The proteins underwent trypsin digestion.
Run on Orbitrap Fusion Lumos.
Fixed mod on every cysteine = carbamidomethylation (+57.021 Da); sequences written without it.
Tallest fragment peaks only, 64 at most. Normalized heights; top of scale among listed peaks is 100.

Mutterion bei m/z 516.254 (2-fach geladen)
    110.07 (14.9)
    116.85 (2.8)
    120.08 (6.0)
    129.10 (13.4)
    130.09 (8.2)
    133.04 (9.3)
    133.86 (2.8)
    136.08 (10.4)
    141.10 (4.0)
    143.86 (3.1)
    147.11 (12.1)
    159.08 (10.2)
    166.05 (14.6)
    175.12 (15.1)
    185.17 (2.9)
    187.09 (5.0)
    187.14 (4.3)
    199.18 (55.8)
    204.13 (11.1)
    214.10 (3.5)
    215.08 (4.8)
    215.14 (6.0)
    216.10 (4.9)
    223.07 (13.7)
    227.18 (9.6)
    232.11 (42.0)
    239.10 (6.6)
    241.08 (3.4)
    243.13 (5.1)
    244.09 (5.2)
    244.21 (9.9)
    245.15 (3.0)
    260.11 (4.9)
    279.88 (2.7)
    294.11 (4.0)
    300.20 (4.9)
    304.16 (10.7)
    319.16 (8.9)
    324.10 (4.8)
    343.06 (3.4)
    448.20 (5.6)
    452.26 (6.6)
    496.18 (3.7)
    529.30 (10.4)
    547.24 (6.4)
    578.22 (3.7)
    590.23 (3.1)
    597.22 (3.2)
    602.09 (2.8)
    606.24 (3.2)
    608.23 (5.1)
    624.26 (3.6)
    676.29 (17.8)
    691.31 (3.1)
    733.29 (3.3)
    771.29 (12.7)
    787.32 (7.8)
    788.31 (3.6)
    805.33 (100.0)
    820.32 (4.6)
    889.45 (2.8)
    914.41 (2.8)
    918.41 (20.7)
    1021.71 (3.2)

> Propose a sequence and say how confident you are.
IIEENEER (0.99)

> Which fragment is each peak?
175.12 -> y1, 304.16 -> y2, 547.24 -> y4, 676.29 -> y5, 805.33 -> y6, 918.41 -> y7, 227.18 -> b2, 787.32 -> y6-H2O, 788.31 -> y6-NH3, 199.18 -> a2, 215.14 -> int IE-CO, 216.10 -> int EN-CO, 243.13 -> int IE, 244.09 -> int EN

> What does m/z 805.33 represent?
m/z 805.33 is assigned as y6, that is, the last 6 residues (EENEER), charge 1+.

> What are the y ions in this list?
y1, y2, y4, y5, y6 and y7.